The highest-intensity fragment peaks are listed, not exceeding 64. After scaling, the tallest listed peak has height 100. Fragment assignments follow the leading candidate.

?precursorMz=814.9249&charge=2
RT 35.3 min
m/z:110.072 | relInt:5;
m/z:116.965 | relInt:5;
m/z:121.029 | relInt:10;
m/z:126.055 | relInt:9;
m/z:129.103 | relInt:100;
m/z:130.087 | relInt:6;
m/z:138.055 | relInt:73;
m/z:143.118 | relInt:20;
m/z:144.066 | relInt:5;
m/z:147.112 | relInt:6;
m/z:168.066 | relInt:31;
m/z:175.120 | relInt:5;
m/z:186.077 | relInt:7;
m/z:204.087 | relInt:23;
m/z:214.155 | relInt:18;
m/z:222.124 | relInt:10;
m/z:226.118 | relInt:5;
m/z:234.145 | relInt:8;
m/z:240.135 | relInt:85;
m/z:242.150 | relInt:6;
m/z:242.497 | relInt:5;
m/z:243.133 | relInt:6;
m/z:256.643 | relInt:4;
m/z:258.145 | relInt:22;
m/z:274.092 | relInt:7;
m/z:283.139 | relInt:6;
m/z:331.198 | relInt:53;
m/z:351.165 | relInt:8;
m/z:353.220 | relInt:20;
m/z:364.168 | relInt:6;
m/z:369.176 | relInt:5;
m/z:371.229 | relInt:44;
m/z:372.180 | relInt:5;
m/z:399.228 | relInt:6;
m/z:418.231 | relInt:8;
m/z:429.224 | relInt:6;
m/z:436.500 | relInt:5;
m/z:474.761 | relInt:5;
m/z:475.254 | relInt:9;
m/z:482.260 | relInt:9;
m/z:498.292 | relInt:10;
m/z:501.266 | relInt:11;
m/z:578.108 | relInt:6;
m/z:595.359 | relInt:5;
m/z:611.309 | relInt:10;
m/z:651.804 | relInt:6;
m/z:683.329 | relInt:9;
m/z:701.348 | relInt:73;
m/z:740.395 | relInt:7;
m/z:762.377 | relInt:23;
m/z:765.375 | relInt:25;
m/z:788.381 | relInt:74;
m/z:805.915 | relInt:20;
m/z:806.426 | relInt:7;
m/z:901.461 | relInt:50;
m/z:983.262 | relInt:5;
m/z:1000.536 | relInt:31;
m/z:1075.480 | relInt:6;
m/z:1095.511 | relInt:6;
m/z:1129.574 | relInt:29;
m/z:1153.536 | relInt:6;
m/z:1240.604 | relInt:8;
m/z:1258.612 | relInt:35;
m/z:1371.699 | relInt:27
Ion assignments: y(1)-H2O = 129.103; y(1)-NH3 = 130.087; y(1) = 147.112; y(2) = 234.145; b(2)-H2O = 240.135; internal IE = 243.133; b(2) = 258.145; y(3) = 331.198; b(3)-H2O = 353.220; b(3) = 371.229; internal IEE = 372.180; y(4) = 418.231; y(5) = 475.254; b(4)-H2O = 482.260; b(5)-H2O = 611.309; y(7)-H2O = 683.329; y(7) = 701.348; y(8) = 788.381; precursor-H2O++ = 805.915; y(9) = 901.461; y(10) = 1000.536; y(11) = 1129.574; y(12)-H2O = 1240.604; y(12) = 1258.612; y(13) = 1371.699
ID: EKIEEVLSPEGSPSK
ID confidence: 99%
Mass error: +2.9 ppm | Intensity explained: 64% | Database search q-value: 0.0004 | From protein: Gamma-adducin (ADD3, Q9UEY8) | Position in protein: 666-680 | Taxon: Homo sapiens | Measured neutral mass: 1627.835 Da | Specificity: one end was not made by the enzyme

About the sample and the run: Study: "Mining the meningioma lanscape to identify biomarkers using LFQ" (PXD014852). Species: Homo sapiens. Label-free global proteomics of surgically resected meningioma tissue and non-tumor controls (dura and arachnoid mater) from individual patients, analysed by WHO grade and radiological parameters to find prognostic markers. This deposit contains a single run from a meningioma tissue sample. Sample details: material: brain tumor tissue; clinical group: meningioma. Digested with trypsin. MS instrument: Q Exactive | fragmentation: HCD.